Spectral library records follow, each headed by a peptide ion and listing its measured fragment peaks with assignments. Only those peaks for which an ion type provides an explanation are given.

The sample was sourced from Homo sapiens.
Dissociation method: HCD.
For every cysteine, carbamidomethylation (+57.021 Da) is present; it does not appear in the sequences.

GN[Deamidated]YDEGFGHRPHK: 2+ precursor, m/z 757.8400
110.072 <45> "H immonium"
129.103 <16> "y1-H2O"
136.076 <100> "Y immonium"
147.113 <15> "y1"
235.120 <21> "internal PH"
279.098 <17> "internal N[Deamidated]Y"
284.172 <13> "y2"
336.123 <10> "b3"
351.190 <10> "internal GHR"
381.225 <55> "y3"
451.145 <11> "b4"
523.762 <12> "y9-H2O++"
532.774 <50> "y9++"
537.328 <10> "y4"
590.284 <16> "y10++"
671.821 <65> "y11++"
674.378 <16> "y5"
684.784 <10> "b12++"
731.407 <35> "y6"
748.839 <50> "parent-H2O++"
749.338 <57> "parent-NH3++"
935.495 <65> "y8"
1064.532 <14> "y9"
1134.458 <19> "b10"
Assignment confidence: near certain

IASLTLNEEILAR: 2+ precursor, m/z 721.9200
157.133 <60> "a2"
175.119 <63> "y1"
185.128 <94> "b2"
254.150 <36> "b3-H2O"
272.160 <59> "b3"
359.240 <15> "y3"
472.327 <16> "y4"
601.367 <17> "y5"
730.401 <17> "y6"
844.447 <73> "y7"
957.541 <73> "y8"
1058.589 <100> "y9"
1258.693 <35> "y11"
Assignment confidence: near certain

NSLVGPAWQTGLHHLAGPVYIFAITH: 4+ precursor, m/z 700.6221
110.072 <29> "H immonium"
120.081 <54> "F immonium"
136.076 <68> "Y immonium"
155.082 <21> "internal GP"
156.077 <74> "y1"
159.092 <25> "W immonium"
174.087 <45> "a2"
201.124 <14> "internal SL"
202.082 <81> "b2"
226.118 <11> "internal GPA"
257.125 <67> "y2"
287.170 <12> "a3"
297.155 <40> "b3-H2O"
315.167 <100> "b3"
370.210 <23> "y3"
441.246 <25> "y4"
588.314 <61> "y5"
777.079 <27> "y21+++"
796.084 <34> "y22+++"
796.414 <65> "y22+++ iso1"
829.109 <22> "y23+++"
864.450 <28> "y7"
923.992 <23> "y17++"
988.034 <12> "y18++"
1116.584 <25> "y20++"
1117.592 <29> "y10"
1188.635 <11> "y11"
Assignment confidence: near certain